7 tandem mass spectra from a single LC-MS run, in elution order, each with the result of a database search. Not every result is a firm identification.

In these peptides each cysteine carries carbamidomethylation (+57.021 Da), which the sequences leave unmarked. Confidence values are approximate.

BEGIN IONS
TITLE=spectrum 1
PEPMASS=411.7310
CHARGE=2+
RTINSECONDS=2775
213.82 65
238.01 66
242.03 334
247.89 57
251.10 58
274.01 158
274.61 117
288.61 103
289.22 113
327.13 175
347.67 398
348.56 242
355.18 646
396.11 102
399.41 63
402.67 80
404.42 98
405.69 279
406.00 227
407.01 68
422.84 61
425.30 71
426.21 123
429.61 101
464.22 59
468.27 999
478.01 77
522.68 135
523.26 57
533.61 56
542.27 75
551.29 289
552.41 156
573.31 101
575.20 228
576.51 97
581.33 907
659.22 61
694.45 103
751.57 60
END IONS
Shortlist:
* AGIIGYTK [85%]
Annotated peaks:
y(4): 468.27
y(5): 581.33
b(4): 355.18
y(6)²⁺: 347.67
b(3): 242.03
b(6): 575.20
y(6): 694.45
p-H2O²⁺: 402.67
y(7): 751.57

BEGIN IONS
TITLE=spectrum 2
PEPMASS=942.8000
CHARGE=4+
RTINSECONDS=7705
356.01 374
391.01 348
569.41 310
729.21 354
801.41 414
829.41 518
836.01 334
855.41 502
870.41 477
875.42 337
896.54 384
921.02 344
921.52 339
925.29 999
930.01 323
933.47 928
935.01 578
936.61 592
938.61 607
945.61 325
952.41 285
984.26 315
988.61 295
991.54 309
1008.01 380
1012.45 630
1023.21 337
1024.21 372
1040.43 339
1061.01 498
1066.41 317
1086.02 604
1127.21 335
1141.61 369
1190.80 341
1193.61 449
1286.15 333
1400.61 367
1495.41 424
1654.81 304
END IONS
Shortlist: unidentified

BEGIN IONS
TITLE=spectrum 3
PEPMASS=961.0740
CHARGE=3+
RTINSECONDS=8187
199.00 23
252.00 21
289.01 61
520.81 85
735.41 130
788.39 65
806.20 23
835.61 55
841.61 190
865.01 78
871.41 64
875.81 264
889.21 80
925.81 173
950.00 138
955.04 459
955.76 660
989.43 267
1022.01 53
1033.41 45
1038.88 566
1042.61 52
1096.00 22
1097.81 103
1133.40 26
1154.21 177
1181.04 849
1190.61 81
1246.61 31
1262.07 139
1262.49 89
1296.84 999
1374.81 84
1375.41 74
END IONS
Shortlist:
* CEACGNIVEVLEGGDGELVCCGKPMK [90%]
Annotated peaks:
y(24)²⁺: 1296.84
y(22)²⁺: 1181.04
y(19)²⁺: 1038.88
p-H2O³⁺: 955.04
y(18)²⁺: 989.43
y(16)²⁺: 875.81
b(12): 1374.81
y(24)³⁺: 865.01
b(7)-NH3: 788.39
b(9): 1033.41
y(20)²⁺: 1096.00

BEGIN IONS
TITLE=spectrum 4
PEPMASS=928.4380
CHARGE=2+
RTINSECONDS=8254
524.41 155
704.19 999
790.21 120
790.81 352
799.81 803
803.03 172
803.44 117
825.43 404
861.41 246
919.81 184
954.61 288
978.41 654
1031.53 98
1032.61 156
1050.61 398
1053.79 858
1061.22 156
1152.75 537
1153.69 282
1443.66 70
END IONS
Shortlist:
* GVEPEITVEVVPEEQSD [90%]
Annotated peaks:
y(6): 704.19
b(10): 1053.79
b(11): 1152.75
b(8): 825.43
b(9): 954.61
b(11) iso1: 1153.69
p-H2O²⁺: 919.81
y(7): 803.44
y(9): 1031.53

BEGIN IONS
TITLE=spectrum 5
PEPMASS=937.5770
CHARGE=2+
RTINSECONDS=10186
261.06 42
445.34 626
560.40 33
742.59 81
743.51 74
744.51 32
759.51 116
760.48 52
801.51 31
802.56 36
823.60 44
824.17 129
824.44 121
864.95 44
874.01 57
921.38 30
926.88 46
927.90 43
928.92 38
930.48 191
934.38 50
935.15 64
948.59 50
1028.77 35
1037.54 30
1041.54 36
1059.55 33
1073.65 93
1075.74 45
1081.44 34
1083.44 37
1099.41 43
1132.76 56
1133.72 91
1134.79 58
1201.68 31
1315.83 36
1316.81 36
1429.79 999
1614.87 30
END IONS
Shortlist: unknown

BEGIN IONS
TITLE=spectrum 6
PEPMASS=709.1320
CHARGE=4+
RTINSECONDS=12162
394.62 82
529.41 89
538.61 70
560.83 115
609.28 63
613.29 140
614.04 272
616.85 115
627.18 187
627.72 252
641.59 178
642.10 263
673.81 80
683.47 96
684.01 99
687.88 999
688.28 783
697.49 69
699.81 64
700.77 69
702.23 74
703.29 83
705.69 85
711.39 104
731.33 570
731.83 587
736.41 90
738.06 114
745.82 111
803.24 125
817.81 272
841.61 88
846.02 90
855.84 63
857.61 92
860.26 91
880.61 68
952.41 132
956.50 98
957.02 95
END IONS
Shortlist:
* ALRESGQVDLIALGRPLIADPQMIEK [45%]
Annotated peaks:
b(18)²⁺: 952.41
b(13)²⁺: 684.01
b(9): 956.50
y(7): 860.26

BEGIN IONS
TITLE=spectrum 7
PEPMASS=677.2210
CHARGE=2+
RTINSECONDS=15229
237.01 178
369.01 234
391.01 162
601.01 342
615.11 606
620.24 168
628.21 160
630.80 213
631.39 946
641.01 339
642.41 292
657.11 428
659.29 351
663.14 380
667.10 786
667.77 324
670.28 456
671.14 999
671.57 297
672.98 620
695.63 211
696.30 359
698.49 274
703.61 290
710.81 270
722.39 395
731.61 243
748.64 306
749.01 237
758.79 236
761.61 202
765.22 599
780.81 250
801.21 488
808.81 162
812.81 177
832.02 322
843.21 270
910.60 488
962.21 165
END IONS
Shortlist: none found

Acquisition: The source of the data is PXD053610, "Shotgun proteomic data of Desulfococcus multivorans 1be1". Species sampled: Desulfococcus multivorans DSM 2059. Proteogenomic study of how Desulfobacteraceae sulfate-reducing bacteria achieve nutritional versatility. Desulfococcus multivorans 1be1 was grown on many single substrates (17 conditions), and whole-cell soluble proteomes from three biological replicates per substrate were profiled by shotgun LC-MS/MS to find substrate-specific and constitutive proteins. Cell pellets lysed in urea/thiourea buffer, reduced (DTT), alkylated (iodoacetamide), trypsin in-solution digest; nanoLC trap-column with 25 cm C18, 240-min gradient; captive spray ESI, amaZon speed ETD ion trap, positive mode, top-20 MS/MS. Sample details: strain: 1be1 (DSM 2059); material: cells; extract: whole-cell lysate, tryptic digest (soluble proteins, shotgun). Proteins were proteolysed with trypsin. MS used: Bruker Daltonics amaZon series. The fragment scans are low resolution (about ±0.5 m/z).